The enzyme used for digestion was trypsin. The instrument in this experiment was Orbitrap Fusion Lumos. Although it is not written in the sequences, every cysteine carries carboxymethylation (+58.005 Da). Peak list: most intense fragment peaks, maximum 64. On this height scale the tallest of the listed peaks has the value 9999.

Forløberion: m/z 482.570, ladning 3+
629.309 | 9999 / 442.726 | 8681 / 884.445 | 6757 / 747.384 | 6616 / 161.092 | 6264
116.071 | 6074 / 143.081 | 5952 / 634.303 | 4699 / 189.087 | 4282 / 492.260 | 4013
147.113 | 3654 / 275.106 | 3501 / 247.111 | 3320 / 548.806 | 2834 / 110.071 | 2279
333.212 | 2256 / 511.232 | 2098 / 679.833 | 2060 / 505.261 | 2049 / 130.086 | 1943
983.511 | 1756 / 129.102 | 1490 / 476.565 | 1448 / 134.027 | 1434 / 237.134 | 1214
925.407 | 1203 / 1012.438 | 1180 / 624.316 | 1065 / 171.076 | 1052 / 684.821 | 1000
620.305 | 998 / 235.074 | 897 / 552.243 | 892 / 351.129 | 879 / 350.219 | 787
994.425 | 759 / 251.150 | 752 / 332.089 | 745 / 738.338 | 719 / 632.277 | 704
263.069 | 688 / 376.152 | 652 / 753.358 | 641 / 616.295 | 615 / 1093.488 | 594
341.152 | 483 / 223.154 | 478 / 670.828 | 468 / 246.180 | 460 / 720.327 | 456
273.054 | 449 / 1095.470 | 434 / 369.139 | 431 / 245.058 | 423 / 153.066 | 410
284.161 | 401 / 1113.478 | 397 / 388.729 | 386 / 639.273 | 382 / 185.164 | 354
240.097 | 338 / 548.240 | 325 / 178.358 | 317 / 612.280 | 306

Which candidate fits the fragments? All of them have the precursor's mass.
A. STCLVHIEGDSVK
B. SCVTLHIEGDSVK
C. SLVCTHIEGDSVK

Choice A, STCLVHIEGDSVK. A count of matched b and y ions gives 15 for A, 10 for B and 10 for C.

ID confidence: secure, 99%
Assignments: 629.309 = y11^2; 442.726 = y8^2; 884.445 = y8; 747.384 = y7; 161.092 = a2; 634.303 = y6; 189.087 = b2; 492.260 = y9^2; 147.113 = y1; 275.106 = int. CL; 247.111 = int. CL-CO; 548.806 = y10^2; 110.071 = imm H; 333.212 = y3; 511.232 = int. CLVH; 679.833 = y12^2; 505.261 = y5; 130.086 = y1-NH3; 983.511 = y9; 129.102 = y1-H2O; 476.565 = prec-H2O^3; 237.134 = int. VH; 171.076 = b2-H2O; 620.305 = y11-H2O^2; 235.074 = int. TC-CO; 350.219 = int. LVH; 251.150 = int. HI; 332.089 = b3-H2O; 263.069 = int. TC; 376.152 = int. TCL; 616.295 = y6-H2O; 341.152 = b6-H2O^2; 223.154 = int. HI-CO; 670.828 = y12-H2O^2; 246.180 = y2; 1095.470 = b10-H2O; 245.058 = int. TC-H2O; 1113.478 = b10; 548.240 = b10-H2O^2